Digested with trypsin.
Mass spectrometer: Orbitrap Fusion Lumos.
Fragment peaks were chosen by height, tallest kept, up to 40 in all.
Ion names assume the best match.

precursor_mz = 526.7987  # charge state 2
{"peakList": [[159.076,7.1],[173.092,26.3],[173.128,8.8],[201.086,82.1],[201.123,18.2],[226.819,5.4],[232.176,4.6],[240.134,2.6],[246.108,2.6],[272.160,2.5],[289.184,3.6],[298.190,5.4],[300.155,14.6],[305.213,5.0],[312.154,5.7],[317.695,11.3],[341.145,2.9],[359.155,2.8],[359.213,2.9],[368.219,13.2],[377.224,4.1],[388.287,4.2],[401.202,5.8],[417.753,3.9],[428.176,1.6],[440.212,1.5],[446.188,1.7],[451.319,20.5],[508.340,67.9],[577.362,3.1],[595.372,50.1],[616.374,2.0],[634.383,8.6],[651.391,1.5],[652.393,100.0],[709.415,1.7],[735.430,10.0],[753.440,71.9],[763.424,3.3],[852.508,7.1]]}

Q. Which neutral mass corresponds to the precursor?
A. 1051.583 Da, the result of (m/z minus 1.00728) times 2.

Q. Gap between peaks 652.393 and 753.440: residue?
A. Here the gap is 101.047, a match for threonine (T) with its residue mass of 101.048.

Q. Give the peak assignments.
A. y1 (451.319) | y2 (508.340) | y3 (595.372) | y4 (652.393) | y5 (753.440) | y5^2+ (377.224) | y6 (852.508) | b2 (201.086) | b3 (300.155) | b4 (401.202) | y3-H2O (577.362) | y4-H2O (634.383) | y4-H2O^2+ (317.695) | y5-H2O (735.430) | y5-H2O^2+ (368.219) | y6-H2O^2+ (417.753) | b5-H2O (440.212) | a2 (173.092) | a3 (272.160) | int. TG (159.076) | int. VT-CO (173.128) | int. VT (201.123) | int. TGS (246.108) | cleaved tag (305.213)

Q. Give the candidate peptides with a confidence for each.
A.
* AEVTGSGK[+304.2071] [99%]